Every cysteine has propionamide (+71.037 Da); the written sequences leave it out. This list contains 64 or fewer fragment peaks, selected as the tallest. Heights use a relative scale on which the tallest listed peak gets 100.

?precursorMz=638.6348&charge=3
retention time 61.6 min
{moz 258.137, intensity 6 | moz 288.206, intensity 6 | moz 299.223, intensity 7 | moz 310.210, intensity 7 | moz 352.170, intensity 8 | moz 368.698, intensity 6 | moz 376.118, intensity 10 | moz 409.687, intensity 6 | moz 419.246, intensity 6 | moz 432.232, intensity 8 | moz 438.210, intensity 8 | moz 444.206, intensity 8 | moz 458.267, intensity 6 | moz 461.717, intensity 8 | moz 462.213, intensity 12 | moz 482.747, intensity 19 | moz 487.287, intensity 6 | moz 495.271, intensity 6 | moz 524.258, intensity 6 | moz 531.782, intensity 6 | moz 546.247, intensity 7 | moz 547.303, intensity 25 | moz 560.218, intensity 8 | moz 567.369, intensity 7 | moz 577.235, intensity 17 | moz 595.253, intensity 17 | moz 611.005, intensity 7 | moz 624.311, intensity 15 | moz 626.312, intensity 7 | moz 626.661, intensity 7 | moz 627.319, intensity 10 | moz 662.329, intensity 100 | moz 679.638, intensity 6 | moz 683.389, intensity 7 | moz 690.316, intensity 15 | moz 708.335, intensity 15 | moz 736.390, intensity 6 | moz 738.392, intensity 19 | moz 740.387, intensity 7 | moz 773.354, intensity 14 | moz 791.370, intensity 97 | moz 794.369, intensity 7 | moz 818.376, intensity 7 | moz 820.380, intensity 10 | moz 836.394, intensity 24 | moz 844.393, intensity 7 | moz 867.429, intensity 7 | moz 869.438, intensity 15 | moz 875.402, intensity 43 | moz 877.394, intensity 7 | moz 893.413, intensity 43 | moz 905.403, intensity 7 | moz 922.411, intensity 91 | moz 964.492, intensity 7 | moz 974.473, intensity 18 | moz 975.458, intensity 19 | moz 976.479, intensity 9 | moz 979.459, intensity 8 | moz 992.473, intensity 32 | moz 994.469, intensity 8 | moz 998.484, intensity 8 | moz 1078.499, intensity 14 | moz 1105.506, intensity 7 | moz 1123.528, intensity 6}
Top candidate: ENVDHIQGVMEDMQLR
Estimated probability: 99%
Elemental formula: C78H128N24O28S2
Monoisotopic mass: 1912.8771 Da
Share of listed intensity explained: 68%
Bonds covered: 9 of 15
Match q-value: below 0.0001
From protein: SEC14 domain and spectrin repeat-containing protein 1 (SESTD1, Q86VW0)
Protein positions: 463-478
Protein's organism: Homo sapiens
Neutral mass: 1912.883 Da
Order not fixed by the main ion series: E1-H5, M13-Q14, L15-R16
Ions assigned: 288.206 = y2 +LR | 547.303 = y4 +MQ | 662.329 = y5 +D | 791.370 = y6 +E | 922.411 = y7 +M | 461.717 = y7 2+ | 1078.499 = y9 +GV | 595.253 = b5 | 708.335 = b6 +I | 836.394 = b7 +Q | 893.413 = b8 +G | 992.473 = b9 +V | 1123.528 = b10 +M | 773.354 = y6-H2O | 905.403 = y7-NH3 | 577.235 = b5-H2O | 690.316 = b6-H2O | 818.376 = b7-H2O | 409.687 = b7-H2O 2+ | 875.402 = b8-H2O | 438.210 = b8-H2O 2+ | 974.473 = b9-H2O | 975.458 = b9-NH3 | 1105.506 = b10-H2O | 964.492 = a9 | 376.118 = internal MED

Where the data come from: The sample originates from Homo sapiens. Conditions of this sample: material: cerebral cortex; clinical group: chronic traumatic encephalopathy; extract: sarkosyl-insoluble fraction. Digestion of the proteins employed trypsin. Mass spectrometer: timsTOF Pro.